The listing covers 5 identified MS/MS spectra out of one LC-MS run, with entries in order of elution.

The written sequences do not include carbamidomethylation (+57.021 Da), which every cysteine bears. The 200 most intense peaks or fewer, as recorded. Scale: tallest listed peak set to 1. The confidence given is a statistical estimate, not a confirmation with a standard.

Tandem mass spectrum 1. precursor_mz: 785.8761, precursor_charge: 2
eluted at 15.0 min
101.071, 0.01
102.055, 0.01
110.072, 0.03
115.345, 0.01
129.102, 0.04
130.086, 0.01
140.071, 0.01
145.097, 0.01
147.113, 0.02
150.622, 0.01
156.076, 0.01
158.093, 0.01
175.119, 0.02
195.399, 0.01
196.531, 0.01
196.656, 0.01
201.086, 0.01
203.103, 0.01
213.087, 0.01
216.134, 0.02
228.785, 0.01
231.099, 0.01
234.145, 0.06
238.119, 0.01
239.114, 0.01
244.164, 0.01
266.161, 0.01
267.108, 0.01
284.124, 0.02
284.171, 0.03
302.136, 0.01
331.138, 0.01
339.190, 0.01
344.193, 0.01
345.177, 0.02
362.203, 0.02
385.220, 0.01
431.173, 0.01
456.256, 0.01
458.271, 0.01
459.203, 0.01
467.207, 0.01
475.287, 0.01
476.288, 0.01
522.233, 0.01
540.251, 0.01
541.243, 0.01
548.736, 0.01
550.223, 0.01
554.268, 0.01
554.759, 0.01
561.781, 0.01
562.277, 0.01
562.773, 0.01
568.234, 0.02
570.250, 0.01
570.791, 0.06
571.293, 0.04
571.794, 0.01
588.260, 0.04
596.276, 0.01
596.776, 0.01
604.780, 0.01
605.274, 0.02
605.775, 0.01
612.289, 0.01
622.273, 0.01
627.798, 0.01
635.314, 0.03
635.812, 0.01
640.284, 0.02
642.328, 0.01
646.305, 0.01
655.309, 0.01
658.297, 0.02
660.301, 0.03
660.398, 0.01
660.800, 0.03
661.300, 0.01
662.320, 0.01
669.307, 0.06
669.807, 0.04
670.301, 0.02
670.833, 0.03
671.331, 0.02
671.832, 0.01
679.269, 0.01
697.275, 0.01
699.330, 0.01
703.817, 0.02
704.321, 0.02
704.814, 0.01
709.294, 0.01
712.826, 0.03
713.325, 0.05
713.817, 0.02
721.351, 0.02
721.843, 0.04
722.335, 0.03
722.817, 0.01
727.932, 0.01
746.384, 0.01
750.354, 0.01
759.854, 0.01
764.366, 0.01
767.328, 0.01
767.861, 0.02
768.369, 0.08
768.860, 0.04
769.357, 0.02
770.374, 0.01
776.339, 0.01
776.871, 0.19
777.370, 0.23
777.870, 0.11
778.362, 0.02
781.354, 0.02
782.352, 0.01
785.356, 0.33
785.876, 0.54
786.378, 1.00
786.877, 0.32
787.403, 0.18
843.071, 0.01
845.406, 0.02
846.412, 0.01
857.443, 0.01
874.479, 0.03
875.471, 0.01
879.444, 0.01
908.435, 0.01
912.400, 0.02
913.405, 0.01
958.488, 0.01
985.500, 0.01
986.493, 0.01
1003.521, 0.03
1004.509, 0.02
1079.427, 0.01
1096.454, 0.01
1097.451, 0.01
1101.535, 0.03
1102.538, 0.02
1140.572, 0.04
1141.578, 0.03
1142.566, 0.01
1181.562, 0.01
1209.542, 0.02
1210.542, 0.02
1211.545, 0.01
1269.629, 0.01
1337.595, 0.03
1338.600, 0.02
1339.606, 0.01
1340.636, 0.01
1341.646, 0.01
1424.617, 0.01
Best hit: ETAEHENRELQSK
Probability: 99%
Bond coverage: 10 of 12 | From protein: Equilibrative nucleobase transporter 1 (SLC43A3, Q8NBI5) | Protein positions: 237-249
Fragment assignments: 101.071 Q immonium, 102.055 a(1), 110.072 H immonium, 129.102 y(1)-H2O, 130.086 y(1)-NH3, 147.113 y(1), 201.086 internal-AE, 203.103 a(2), 213.087 b(2)-H2O, 216.134 y(2)-H2O, 231.099 b(2), 234.145 y(2), 239.114 internal-EH-CO, 267.108 internal-EH, 284.124 b(3)-H2O, 302.136 b(3), 344.193 y(3)-H2O, 345.177 y(3)-NH3, 362.203 y(3), 431.173 b(4), 475.287 y(4), 476.288 y(4) iso1, 548.736 b(9)++, 550.223 b(5)-H2O, 561.781 y(9)-H2O++, 562.277 y(9)-NH3++, 568.234 b(5), 570.791 y(9)++, 571.293 y(9)++ iso1, 571.794 y(9)++ iso2, 596.276 b(10)-H2O++, 596.776 b(10)-H2O++ iso1, 605.274 b(10)++, 605.775 b(10)++ iso1, 635.314 y(10)++, 635.812 y(10)++ iso1, 660.301 b(11)-H2O++, 660.800 b(11)-H2O++ iso1, 661.300 b(11)-H2O++ iso2, 662.320 y(11)-NH3++, 669.307 b(11)++, 669.807 b(11)++ iso1, 670.833 y(11)++, 671.331 y(11)++ iso1, 671.832 y(11)++ iso2, 679.269 b(6)-H2O, 697.275 b(6), 703.817 b(12)-H2O++, 704.321 b(12)-H2O++ iso1, 712.826 b(12)++, 713.325 b(12)++ iso1, 721.351 y(12)++, 776.871 precursor-H2O++, 777.370 precursor-NH3++, 777.870 precursor-NH3++ iso1, 785.876 precursor++, 786.378 precursor++ iso1, 786.877 precursor++ iso2, 857.443 y(7)-NH3, 874.479 y(7), 985.500 y(8)-H2O, 986.493 y(8)-NH3, 1003.521 y(8), 1079.427 b(9)-NH3, 1096.454 b(9), 1097.451 b(9) iso1, 1140.572 y(9), 1141.578 y(9) iso1, 1181.562 a(10), 1209.542 b(10), 1210.542 b(10) iso1, 1211.545 b(10) iso2, 1269.629 y(10), 1337.595 b(11), 1338.600 b(11) iso1, 1339.606 b(11) iso2, 1340.636 y(11), 1341.646 y(11) iso1, 1424.617 b(12)

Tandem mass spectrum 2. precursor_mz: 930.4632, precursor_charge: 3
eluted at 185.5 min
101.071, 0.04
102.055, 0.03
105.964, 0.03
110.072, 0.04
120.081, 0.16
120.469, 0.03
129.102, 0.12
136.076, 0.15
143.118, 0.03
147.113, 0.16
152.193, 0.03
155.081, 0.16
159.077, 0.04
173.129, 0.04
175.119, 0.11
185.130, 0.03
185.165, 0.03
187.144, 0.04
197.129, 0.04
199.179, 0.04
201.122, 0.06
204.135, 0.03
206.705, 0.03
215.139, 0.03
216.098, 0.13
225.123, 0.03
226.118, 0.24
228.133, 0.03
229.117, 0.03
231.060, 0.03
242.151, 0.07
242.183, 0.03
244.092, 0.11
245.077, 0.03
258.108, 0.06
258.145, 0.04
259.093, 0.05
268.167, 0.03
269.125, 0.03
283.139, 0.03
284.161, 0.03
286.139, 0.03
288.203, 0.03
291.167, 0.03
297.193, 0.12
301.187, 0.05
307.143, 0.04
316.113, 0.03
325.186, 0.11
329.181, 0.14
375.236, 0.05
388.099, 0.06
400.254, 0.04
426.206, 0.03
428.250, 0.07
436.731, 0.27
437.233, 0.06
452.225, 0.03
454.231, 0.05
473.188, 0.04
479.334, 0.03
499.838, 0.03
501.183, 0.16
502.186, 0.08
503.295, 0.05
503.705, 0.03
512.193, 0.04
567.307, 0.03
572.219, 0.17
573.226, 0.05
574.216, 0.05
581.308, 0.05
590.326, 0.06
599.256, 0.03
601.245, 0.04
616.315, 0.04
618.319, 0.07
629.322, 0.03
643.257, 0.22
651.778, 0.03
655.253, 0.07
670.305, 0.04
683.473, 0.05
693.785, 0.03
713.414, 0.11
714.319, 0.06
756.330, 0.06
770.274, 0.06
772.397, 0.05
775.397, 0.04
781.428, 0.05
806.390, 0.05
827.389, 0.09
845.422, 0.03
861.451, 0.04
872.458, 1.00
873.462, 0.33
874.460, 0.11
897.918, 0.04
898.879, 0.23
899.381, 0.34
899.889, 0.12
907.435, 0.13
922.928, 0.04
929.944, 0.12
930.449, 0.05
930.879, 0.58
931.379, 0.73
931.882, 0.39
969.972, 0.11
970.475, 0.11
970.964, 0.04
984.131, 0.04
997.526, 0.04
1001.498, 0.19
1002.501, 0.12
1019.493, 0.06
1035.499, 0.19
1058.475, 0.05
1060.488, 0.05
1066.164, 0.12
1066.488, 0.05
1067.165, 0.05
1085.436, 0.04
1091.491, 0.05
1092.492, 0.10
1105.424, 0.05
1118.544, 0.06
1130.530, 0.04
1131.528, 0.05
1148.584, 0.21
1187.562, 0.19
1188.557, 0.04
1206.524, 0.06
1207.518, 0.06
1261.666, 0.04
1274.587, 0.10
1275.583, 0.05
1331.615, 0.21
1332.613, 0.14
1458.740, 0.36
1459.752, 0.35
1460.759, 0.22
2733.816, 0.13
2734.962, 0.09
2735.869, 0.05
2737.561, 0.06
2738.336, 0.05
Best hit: TGGLVTALQGAGTVTMGSGEEPGQSGASLR
Probability: 99%
Bond coverage: 17 of 29 | From protein: Protein mono-ADP-ribosyltransferase PARP10 (PARP10, Q53GL7) | Protein positions: 280-309
Fragment assignments: 101.071 Q immonium, 102.055 E immonium, 159.077 b(2), 175.119 y(1), 216.098 b(3), 228.133 internal-GGL, 258.145 internal-GTV, 283.139 internal-PGQ, 288.203 y(2), 301.187 a(4), 316.113 internal-GEE, 329.181 b(4), 375.236 y(3), 400.254 a(5), 428.250 b(5), 436.731 y(9)++, 437.233 y(9)++ iso1, 503.295 y(5), 590.326 y(6), 713.414 b(8), 775.397 y(8), 872.458 y(9), 873.462 y(9) iso1, 874.460 y(9) iso2, 1001.498 y(10), 1002.501 y(10) iso1, 1130.530 y(11), 1131.528 y(11) iso1, 1187.562 y(12), 1188.557 y(12) iso1, 1274.587 y(13), 1275.583 y(13) iso1, 1331.615 y(14), 1332.613 y(14) iso1, 1458.740 b(16), 1459.752 b(16) iso1, 1460.759 b(16) iso2

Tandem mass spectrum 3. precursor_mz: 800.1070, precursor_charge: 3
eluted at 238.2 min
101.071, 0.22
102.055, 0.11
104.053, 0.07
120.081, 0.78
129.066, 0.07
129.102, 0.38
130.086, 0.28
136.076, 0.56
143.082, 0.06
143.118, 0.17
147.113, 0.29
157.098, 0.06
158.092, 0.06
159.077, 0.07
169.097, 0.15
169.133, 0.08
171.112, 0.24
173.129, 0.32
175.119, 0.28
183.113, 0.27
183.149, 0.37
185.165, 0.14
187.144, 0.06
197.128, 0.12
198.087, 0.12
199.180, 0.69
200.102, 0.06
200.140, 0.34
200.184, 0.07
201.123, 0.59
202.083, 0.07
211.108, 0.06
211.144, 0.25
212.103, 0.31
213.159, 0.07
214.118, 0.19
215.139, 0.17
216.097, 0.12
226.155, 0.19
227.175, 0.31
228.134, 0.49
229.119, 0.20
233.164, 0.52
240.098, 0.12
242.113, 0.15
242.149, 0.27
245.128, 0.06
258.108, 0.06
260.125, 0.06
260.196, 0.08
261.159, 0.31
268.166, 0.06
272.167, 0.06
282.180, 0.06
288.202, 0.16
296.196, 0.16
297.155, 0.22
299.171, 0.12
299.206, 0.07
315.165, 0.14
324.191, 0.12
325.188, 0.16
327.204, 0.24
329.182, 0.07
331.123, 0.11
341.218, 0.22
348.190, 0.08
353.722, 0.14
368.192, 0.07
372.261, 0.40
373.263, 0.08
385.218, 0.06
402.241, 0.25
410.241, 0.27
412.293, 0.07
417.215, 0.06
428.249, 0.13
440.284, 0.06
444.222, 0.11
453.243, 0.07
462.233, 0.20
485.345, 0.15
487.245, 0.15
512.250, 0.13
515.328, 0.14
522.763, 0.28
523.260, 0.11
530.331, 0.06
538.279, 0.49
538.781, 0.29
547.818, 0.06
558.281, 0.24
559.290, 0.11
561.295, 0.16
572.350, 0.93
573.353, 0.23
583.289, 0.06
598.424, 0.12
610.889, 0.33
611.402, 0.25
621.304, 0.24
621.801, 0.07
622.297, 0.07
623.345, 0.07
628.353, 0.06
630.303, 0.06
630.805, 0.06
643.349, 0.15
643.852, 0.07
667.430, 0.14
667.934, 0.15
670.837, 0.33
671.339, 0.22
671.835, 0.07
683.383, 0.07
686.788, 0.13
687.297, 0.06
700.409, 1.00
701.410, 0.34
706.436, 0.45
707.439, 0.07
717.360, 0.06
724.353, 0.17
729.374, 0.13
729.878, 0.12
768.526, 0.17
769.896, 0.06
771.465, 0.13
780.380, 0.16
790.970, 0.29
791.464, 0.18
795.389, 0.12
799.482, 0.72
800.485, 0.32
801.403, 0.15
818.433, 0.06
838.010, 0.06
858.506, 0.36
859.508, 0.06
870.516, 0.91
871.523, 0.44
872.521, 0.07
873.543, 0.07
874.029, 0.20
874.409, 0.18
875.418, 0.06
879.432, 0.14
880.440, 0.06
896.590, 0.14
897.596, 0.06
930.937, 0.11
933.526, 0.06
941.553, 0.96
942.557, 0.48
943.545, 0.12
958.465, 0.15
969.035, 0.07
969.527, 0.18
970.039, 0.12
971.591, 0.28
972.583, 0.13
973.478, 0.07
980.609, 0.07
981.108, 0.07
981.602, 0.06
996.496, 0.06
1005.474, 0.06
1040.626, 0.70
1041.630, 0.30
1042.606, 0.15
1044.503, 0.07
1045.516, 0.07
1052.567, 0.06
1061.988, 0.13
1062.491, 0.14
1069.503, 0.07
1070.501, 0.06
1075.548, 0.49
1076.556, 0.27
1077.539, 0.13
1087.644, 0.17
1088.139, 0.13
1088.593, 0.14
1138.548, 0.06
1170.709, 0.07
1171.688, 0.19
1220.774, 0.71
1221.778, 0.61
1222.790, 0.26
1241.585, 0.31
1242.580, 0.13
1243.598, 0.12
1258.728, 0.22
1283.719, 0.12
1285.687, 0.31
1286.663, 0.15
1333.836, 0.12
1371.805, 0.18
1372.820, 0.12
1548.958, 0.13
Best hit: FISNPPSMVAAGSVVAAVQGLNLR
Probability: 99%
Bond coverage: 15 of 23 | From protein: G1/S-specific cyclin-D1 (CCND1, P24385) | Protein positions: 195-218
Fragment assignments: 101.071 Q immonium, 104.053 M immonium, 120.081 F immonium, 158.092 y(1)-NH3, 175.119 y(1), 198.087 internal-AGS-H2O, 200.102 internal-AAG, 216.097 internal-AGS, 233.164 a(2), 242.149 internal-VAA, 261.159 b(2), 288.202 y(2), 297.155 internal-ISN-H2O, 299.171 internal-AVQ, 315.165 internal-ISN, 341.218 internal-LNL, 348.190 b(3), 385.218 y(3)-NH3, 402.241 y(3), 444.222 b(4)-H2O, 462.233 b(4), 512.250 internal-PPSMV, 515.328 y(4), 572.350 y(5), 573.353 y(5) iso1, 583.289 internal-PPSMVA, 683.383 y(6)-NH3, 700.409 y(6), 701.410 y(6) iso1, 870.516 y(8), 871.523 y(8) iso1, 872.521 y(8) iso2, 874.409 b(8), 875.418 b(8) iso1, 941.553 y(9), 942.557 y(9) iso1, 969.035 y(20)++, 973.478 b(9), 1040.626 y(10), 1041.630 y(10) iso1, 1044.503 b(10), 1241.585 b(13)-H2O, 1242.580 b(13)-H2O iso1

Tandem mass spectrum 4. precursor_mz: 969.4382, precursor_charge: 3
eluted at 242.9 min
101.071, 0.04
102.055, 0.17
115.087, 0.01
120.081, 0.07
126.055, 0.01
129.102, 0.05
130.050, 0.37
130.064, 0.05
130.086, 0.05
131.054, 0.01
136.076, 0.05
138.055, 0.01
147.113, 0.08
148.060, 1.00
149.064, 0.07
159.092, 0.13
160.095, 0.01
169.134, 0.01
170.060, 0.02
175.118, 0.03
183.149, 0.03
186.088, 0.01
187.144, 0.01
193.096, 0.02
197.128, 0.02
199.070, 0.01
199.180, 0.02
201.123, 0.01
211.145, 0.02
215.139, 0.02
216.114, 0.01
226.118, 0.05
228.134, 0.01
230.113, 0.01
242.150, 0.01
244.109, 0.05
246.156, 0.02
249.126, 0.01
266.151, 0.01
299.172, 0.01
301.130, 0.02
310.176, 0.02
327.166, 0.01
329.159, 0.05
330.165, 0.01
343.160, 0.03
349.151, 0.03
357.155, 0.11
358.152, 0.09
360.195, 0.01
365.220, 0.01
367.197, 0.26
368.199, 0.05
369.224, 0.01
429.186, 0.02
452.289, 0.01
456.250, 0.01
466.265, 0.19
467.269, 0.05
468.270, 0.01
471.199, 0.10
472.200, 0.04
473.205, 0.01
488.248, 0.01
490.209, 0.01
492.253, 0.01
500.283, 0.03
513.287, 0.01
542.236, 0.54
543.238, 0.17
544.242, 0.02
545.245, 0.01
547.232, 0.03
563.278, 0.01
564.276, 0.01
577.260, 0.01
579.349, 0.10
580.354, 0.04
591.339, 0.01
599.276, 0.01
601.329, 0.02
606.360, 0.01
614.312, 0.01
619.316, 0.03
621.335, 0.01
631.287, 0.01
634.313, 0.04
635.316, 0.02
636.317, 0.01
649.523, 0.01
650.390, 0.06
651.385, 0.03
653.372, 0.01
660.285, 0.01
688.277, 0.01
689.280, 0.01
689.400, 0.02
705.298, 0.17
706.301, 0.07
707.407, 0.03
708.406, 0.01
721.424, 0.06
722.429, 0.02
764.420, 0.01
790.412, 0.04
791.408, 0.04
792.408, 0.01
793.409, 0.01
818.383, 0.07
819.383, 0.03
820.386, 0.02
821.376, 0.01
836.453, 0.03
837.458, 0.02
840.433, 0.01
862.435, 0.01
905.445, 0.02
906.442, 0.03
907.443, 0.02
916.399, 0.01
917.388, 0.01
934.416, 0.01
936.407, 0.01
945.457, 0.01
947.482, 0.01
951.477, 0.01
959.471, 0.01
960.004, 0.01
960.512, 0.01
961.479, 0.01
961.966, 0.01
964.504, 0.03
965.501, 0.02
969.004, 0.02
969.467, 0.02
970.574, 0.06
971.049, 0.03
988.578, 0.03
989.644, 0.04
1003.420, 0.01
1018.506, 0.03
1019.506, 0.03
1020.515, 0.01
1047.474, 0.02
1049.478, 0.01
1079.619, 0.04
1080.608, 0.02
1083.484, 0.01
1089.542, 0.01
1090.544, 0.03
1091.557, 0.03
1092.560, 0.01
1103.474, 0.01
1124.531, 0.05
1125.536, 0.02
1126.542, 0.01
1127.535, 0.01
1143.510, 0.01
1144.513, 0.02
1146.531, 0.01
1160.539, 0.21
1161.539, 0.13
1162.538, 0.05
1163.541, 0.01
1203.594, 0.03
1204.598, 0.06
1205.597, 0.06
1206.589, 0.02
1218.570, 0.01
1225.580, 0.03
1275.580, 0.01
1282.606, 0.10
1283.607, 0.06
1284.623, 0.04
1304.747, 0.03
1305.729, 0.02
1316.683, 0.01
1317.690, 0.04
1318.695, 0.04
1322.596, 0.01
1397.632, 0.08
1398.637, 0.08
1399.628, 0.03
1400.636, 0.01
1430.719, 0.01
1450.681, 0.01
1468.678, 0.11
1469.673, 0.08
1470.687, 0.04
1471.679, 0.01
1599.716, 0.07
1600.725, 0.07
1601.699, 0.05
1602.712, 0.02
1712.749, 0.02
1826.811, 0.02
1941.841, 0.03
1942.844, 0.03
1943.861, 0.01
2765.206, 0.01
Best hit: [Acetyl]-M[Oxidation]AGWNAYIDNLMADGTCQDAAIVGYK
Probability: 85%
Could also be: [Acetyl]-MAGWNAYIDNLM[Oxidation]ADGTCQDAAIVGYK (prob. 5%)
The peaks do not settle the modification site.
Bond coverage: 17 of 25 | From protein: Profilin-1 (PFN1, P07737) | Protein positions: 1-26
Fragment assignments, assuming the first: 101.071 Q immonium, 129.102 y(1)-H2O, 130.086 y(1)-NH3, 136.076 Y immonium, 147.113 y(1), 159.092 W immonium, 160.095 W immonium iso1, 310.176 y(2), 343.160 internal-IDN, 349.151 internal-NAY, 358.152 internal-GWN, 367.197 y(3), 368.199 y(3) iso1, 429.186 internal-AGWN, 466.265 y(4), 467.269 y(4) iso1, 468.270 y(4) iso2, 579.349 y(5), 580.354 y(5) iso1, 650.390 y(6), 721.424 y(7), 722.429 y(7) iso1, 836.453 y(8), 837.458 y(8) iso1, 947.482 y(9)-NH3, 964.504 y(9), 965.501 y(9) iso1, 1124.531 y(10), 1125.536 y(10) iso1, 1126.542 y(10) iso2, 1127.535 y(10) iso3, 1225.580 y(11), 1282.606 y(12), 1283.607 y(12) iso1, 1397.632 y(13), 1398.637 y(13) iso1, 1450.681 y(14)-H2O, 1468.678 y(14), 1469.673 y(14) iso1, 1470.687 y(14) iso2, 1471.679 y(14) iso3, 1599.716 y(15), 1600.725 y(15) iso1, 1826.811 y(17), 1941.841 y(18), 1942.844 y(18) iso1, 1943.861 y(18) iso2

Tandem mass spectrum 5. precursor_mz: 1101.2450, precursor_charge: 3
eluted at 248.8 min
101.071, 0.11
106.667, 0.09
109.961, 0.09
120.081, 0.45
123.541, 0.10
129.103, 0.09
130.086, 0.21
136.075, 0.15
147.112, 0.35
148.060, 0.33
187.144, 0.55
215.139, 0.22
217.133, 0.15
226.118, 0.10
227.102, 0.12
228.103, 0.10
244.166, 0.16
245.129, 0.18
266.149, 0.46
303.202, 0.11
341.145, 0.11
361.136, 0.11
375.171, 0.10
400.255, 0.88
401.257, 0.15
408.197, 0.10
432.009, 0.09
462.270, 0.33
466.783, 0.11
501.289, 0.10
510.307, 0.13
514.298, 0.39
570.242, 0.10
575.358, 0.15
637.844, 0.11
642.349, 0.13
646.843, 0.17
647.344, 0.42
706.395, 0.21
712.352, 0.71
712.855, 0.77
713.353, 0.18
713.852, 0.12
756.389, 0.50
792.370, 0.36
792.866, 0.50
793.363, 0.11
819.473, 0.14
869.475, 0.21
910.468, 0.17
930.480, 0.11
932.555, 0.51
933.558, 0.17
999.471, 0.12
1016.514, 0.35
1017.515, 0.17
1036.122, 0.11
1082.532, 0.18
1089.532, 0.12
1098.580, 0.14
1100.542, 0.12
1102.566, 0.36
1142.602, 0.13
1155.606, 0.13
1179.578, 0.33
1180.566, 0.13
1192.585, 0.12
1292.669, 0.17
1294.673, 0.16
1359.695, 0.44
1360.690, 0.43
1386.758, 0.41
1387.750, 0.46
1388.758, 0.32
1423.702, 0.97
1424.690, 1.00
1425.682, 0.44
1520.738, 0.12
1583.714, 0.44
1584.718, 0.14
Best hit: TLPPAPVLMLLSTDGVLCPFYM[Oxidation]INQNPGVK
Probability: 90%
Bond coverage: 12 of 29 | From protein: Nuclear pore complex protein Nup214 (NUP214, P35658) | Protein positions: 382-411
Fragment assignments: 101.071 Q immonium, 120.081 F immonium, 129.103 y(1)-H2O, 130.086 y(1)-NH3, 136.075 Y immonium, 147.112 y(1), 187.144 a(2), 215.139 b(2), 245.129 internal-LM, 266.149 internal-PPA, 303.202 y(3), 361.136 internal-STDG, 375.171 internal-M[Oxidation]IN, 400.255 y(4), 401.257 y(4) iso1, 462.270 b(5)-H2O, 514.298 y(5), 642.349 y(6), 712.352 y(12)++, 712.855 y(12)++ iso1, 713.353 y(12)++ iso2, 713.852 y(12)++ iso3, 756.389 y(7), 792.370 y(13)++, 792.866 y(13)++ iso1, 793.363 y(13)++ iso2, 869.475 y(8), 1016.514 y(9), 1017.515 y(9) iso1, 1179.578 y(10), 1359.695 y(12)-CH4SO, 1360.690 y(12)-CH4SO iso1, 1423.702 y(12), 1583.714 y(13), 1584.718 y(13) iso1

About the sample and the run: The biological source of the sample is Homo sapiens. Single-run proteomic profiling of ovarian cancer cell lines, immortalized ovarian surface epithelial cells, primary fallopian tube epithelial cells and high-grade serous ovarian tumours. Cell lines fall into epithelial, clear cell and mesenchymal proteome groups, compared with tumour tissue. Sample conditions: material: cell line; strain: DOV13. Proteolytic enzyme: trypsin. Precursor fragmentation: HCD.